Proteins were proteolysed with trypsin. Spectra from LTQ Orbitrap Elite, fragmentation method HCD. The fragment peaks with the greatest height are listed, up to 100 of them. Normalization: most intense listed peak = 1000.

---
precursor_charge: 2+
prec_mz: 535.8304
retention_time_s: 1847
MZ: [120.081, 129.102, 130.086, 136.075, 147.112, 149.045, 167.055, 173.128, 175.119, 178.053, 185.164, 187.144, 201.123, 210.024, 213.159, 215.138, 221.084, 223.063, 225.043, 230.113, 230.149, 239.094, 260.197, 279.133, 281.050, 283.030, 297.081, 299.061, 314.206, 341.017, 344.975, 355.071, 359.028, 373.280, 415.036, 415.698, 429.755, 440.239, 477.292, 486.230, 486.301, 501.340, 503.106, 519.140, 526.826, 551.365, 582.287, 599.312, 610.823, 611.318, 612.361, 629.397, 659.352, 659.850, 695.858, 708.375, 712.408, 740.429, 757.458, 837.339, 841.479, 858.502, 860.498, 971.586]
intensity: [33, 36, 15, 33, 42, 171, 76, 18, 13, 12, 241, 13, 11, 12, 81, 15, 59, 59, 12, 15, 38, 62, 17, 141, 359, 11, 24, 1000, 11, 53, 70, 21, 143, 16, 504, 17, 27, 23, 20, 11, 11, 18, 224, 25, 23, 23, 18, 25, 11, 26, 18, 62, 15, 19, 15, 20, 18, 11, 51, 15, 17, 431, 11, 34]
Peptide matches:
* VITQQQLLK, 99%
Modified residues: none
Formula: C48H87N13O14
Monoisotopic mass: 1069.6495 Da
Explained intensity: 25%
Identified fragments: 147.11 (y1 +K) | 260.20 (y2 +L) | 373.28 (y3 +L) | 501.34 (y4 +Q) | 629.40 (y5 +Q) | 757.46 (y6 +Q) | 858.50 (y7 +T) | 429.76 (y7^2) | 971.59 (y8 +I) | 486.30 (y8^2) | 213.16 (b2 +VI) | 314.21 (b3 +T) | 129.10 (y1-18) | 130.09 (y1-17) | 740.43 (y6-17) | 841.48 (y7-17) | 477.29 (y8-18^2) | 185.16 (a2) | 526.83 (parent-18^2) | 486.23 (TQQQ internal)